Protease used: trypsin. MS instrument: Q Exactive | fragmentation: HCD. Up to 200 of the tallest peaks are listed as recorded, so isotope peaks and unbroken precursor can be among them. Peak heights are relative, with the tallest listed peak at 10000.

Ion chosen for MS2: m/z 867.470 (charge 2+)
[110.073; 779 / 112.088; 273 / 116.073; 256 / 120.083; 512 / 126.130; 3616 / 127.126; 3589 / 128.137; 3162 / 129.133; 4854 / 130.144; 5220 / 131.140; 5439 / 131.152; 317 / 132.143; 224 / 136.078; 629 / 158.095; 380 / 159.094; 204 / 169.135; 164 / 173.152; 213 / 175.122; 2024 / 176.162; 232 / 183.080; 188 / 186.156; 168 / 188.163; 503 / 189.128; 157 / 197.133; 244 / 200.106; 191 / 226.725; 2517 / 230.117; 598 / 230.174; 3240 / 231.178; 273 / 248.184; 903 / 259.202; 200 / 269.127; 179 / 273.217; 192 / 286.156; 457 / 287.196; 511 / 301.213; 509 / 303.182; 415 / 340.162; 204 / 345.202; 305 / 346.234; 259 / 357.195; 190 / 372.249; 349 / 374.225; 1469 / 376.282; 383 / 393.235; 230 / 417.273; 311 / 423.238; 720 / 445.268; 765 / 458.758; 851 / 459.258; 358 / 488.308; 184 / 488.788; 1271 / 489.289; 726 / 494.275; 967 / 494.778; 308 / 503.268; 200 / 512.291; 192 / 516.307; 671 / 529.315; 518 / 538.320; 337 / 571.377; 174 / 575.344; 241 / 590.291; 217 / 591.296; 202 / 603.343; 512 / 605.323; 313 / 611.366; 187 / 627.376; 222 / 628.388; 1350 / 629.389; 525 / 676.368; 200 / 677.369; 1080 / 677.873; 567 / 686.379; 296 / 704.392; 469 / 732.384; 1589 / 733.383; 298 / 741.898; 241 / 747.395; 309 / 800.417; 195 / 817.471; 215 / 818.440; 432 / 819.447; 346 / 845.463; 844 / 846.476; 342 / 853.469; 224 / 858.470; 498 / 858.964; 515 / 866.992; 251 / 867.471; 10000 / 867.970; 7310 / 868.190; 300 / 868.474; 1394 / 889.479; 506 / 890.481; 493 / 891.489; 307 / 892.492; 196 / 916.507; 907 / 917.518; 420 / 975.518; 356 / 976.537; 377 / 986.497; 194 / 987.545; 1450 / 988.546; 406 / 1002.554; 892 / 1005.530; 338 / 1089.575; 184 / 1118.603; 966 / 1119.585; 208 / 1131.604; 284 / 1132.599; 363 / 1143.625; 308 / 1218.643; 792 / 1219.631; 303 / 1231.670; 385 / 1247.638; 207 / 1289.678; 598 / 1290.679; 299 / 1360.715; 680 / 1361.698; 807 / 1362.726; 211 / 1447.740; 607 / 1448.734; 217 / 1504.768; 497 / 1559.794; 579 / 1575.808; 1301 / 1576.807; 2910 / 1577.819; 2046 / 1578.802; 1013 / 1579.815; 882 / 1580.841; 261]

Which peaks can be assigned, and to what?
112.09 → R-NH3 immonium
126.13 → tag reporter
127.13 → tag reporter
128.14 → tag reporter
129.13 → tag reporter
130.14 → tag reporter
131.14 → tag reporter
131.15 → tag reporter
132.14 → tag reporter 13C
158.10 → y(1)-NH3
175.12 → y(1)
230.12 → int. SAA
230.17 → intact tag
231.18 → intact tag 13C
259.20 → a(1)
286.16 → y(2)-NH3
287.20 → b(1)
303.18 → y(2)
346.23 → a(2)
357.20 → y(3)-NH3
374.23 → b(2)
417.27 → a(3)
445.27 → b(3)
488.31 → a(4)
503.27 → y(4)
516.31 → b(4)
575.34 → a(5)
603.34 → b(5)
704.39 → a(6)
732.38 → b(6)
733.38 → b(6) 13C
747.40 → y(6)
800.42 → y(7)-H2O
817.47 → a(7)
818.44 → y(7)
819.45 → y(7) 13C
845.46 → b(7)
846.48 → b(7) 13C
858.47 → precursor-H2O++
858.96 → precursor-H2O++ 13C
867.47 → precursor++
867.97 → precursor++ 13C
868.47 → precursor++ 13C2
889.48 → y(8)
890.48 → y(8) 13C
891.49 → y(8) 13C2
892.49 → y(8) 13C3
916.51 → b(8)
917.52 → b(8) 13C
987.55 → b(9)
988.55 → b(9) 13C
1002.55 → y(9)
1118.60 → b(10)
1131.60 → y(10)
1132.60 → y(10) 13C
1218.64 → y(11)
1219.63 → y(11) 13C
1231.67 → b(11)
1289.68 → y(12)
1290.68 → y(12) 13C
1360.72 → b(12)
1361.70 → b(12) 13C
1447.74 → y(14)
1448.73 → y(14) 13C
1559.79 → b(14)

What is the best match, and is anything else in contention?
1. [TMT6plex]-GSAASELAAMLEAQR 99%

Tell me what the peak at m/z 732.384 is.
Assignment for m/z 732.384: b(6), i.e. the first 6 residues (GSAASE), charge 1+.